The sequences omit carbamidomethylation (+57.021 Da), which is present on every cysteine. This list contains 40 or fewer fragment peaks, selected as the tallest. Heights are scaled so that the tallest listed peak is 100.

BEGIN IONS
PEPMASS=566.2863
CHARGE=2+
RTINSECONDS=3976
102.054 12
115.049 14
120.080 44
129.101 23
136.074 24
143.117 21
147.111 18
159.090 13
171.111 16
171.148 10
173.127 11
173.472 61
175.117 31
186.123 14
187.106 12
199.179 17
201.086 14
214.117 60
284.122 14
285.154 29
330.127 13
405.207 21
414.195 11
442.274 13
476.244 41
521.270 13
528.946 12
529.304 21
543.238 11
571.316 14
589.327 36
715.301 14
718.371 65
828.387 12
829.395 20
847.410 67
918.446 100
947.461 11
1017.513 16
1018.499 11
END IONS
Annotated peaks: 175.12 y1; 405.21 y3; 476.24 y4; 589.33 y5; 718.37 y6; 847.41 y7; 918.45 y8; 1017.51 y9; 115.05 b1; 214.12 b2; 285.15 b3; 414.20 b4; 543.24 b5; 571.32 y5-H2O; 829.40 y7-H2O; 186.12 a2; 143.12 VA-CO internal; 171.11 VA internal; 201.09 AE internal; 330.13 AEE internal; 102.05 E immonium
Best candidate: [+43.0058]-AVAEELATER (confidence 0.90)
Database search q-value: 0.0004; Neutral mass: 1130.558 Da; Residues the ladder does not order: T8-E9

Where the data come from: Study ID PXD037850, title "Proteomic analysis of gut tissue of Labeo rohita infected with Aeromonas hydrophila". The biological source of the sample is Labeo rohita. Sample conditions: material: intestine tissue; treatment: vehicle (PBS injection); time: 48 hours post infection. Proteins were proteolysed with trypsin. Instrument: Orbitrap Fusion (fragmentation by HCD).